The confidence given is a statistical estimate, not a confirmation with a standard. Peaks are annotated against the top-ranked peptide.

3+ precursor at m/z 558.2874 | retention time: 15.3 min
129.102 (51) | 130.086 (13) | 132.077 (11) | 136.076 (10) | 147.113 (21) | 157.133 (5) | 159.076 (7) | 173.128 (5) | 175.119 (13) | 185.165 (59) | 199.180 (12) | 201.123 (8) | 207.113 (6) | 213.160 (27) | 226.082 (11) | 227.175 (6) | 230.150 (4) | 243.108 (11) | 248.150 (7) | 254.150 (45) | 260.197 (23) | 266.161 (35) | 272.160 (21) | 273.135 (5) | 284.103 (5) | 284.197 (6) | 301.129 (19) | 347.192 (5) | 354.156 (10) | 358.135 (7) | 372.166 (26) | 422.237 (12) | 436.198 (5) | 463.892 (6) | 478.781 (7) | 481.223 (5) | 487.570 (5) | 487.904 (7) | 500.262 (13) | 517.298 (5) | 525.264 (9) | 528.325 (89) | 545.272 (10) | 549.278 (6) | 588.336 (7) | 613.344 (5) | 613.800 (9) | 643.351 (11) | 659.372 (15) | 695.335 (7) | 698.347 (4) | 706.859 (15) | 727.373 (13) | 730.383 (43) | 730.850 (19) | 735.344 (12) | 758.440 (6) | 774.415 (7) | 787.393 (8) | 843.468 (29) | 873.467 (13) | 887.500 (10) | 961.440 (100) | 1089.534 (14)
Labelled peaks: {"175.119": "y1", "436.198": "y3", "549.278": "y4", "735.344": "y6", "961.440": "y8", "481.223": "y8^2+", "1089.534": "y9", "545.272": "y9^2+", "613.800": "y10^2+", "695.335": "y11^2+", "463.892": "y11^3+", "730.850": "y12^2+", "487.570": "y12^3+", "787.393": "y13^2+", "525.264": "y13^3+", "213.160": "b2", "284.197": "b3", "185.165": "a2", "372.166": "internal AYH", "500.262": "internal AYHK", "136.076": "Imm-Y", "487.904": "y12^3+ 13C"}
Candidate peptides:
- VLAYHKPEGELC[Carbamidomethyl]TR - high
Molecular formula: C73H117N21O22S
Explained intensity: 37%
Bond coverage: 10 of 13
Protein match: Pseudouridine synthase (rluB, B6EJI1)
Species: Aliivibrio salmonicida
Apparently also in the isolation window: ASILSDPAGKR, charge 2, m/z 557.81; its peaks: b2 159.076, b3 272.160, y5 528.325, y6 643.351, y7 730.383, y8 843.468

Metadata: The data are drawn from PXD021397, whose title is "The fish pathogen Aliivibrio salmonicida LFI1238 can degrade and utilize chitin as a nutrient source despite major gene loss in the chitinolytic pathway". The sample was obtained from Aliivibrio salmonicida LFI1238. Proteolytic enzyme: trypsin. Run on Q Exactive, fragmented with HCD.